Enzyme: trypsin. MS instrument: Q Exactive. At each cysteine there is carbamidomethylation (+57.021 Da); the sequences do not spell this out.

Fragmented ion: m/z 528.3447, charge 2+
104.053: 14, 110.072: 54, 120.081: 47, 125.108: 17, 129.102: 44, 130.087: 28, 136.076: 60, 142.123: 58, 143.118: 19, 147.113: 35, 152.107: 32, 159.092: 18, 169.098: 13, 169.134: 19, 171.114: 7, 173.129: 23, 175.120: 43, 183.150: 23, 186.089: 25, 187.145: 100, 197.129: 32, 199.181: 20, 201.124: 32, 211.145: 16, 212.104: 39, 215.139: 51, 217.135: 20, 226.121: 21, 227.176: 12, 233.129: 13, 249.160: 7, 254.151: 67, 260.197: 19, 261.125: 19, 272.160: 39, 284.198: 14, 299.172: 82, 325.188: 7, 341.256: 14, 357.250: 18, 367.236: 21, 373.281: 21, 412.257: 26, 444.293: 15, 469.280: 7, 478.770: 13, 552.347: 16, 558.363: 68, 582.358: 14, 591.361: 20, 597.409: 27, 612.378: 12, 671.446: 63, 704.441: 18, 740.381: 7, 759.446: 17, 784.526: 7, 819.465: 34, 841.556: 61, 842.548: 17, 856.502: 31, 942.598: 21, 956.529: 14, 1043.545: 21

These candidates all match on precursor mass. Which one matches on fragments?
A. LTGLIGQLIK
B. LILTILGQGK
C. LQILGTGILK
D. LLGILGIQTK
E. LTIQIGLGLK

A, sequence LTGLIGQLIK.

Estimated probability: 99%
Interpreted peaks: 147.113 is y1; 260.197 is y2; 373.281 is y3; 558.363 is y5; 671.446 is y6; 784.526 is y7; 841.556 is y8; 942.598 is y9; 215.139 is b2; 272.160 is b3; 129.102 is y1-H2O; 130.087 is y1-NH3; 197.129 is b2-H2O; 254.151 is b3-H2O; 367.236 is b4-H2O; 187.145 is a2; 284.198 is int GLI; 299.172 is int IGQ; 412.257 is int LIGQ